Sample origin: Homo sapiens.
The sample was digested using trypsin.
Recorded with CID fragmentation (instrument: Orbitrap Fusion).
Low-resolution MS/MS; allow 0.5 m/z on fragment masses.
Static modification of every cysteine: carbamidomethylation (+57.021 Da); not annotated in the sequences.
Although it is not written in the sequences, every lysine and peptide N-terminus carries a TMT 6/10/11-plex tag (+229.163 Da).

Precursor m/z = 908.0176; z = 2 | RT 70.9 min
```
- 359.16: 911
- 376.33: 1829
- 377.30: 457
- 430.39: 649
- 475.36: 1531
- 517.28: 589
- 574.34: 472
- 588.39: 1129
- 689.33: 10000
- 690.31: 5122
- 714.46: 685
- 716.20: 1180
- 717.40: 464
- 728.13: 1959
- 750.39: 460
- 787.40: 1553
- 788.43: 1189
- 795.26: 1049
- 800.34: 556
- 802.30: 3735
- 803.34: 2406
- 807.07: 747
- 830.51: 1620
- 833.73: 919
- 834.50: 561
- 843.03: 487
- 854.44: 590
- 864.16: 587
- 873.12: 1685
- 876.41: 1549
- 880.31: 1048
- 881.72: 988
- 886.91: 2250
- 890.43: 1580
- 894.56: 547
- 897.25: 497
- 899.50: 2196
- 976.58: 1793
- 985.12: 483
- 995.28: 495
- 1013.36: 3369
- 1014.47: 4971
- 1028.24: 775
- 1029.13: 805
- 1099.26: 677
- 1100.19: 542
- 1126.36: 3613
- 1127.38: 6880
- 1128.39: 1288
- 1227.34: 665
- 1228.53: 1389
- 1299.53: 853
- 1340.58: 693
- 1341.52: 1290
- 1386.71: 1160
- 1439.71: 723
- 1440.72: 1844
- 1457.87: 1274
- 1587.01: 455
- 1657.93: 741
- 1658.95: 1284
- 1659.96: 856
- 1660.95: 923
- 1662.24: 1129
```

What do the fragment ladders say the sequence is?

The precursor has m/z 908.0176 and charge 2+, which gives a neutral mass of 1814.021 Da.

y ladder from the C-terminus, baseline water + proton = 19.018:
y1 376.33: +357.31 = K(+229.16)
y2 475.36: +99.03 = V
y3 588.39: +113.03 = L/I
y4 716.20: +127.81 = Q
y5 787.40: +71.20 = A
y7 1013.36: +225.96 = possibly E + P, or L/I + L/I (order not shown)
y8 1126.36: +113.00 = L/I
Beyond the last y ion, up to the whole peptide (MH+): 688.67 = residues left unassigned

b ions, from the N-terminus, starting at a proton (1.007):
b1 359.16: +358.15 = E with the terminal +229.16
b2 430.39: +71.23 = A
b3 517.28: +86.89 = S
b4 574.34: +57.06 = G
b5 689.33: +114.99 = D
b6 802.30: +112.97 = L/I
b8 1028.24: +225.94 = possibly E + P, or L/I + L/I (order not shown)
b9 1099.26: +71.02 = A
b10 1227.34: +128.08 = Q
b11 1340.58: +113.24 = L/I
Delta mass, final b ion to full peptide (MH+ minus water): 456.44 = possibly K(+229.16) + V (order not shown)

These steps get as far as EASGDL[gap 225.94]AQLVK, leaving the gaps open. I and L are not distinguished.

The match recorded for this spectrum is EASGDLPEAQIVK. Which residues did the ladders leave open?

PE weighs 226.095, for the gap of 225.94.
The peptide's calculated mass is 1814.019 Da.

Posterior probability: 99%
Interpreted peaks: b5 at 689.33, b5 iso1 at 690.31, b6 at 802.30, y8 at 1126.36, y7 at 1013.36, b6 iso1 at 803.34, y1 at 376.33, y5 at 787.40, y2 at 475.36, y4 at 716.20, y3 at 588.39, b1 at 359.16, b8 at 1028.24, b11 at 1340.58, b9 at 1099.26, b10 at 1227.34, b2 at 430.39, b3 at 517.28, b9 iso1 at 1100.19, b4 at 574.34, y4 iso1 at 717.40, y1 iso1 at 377.30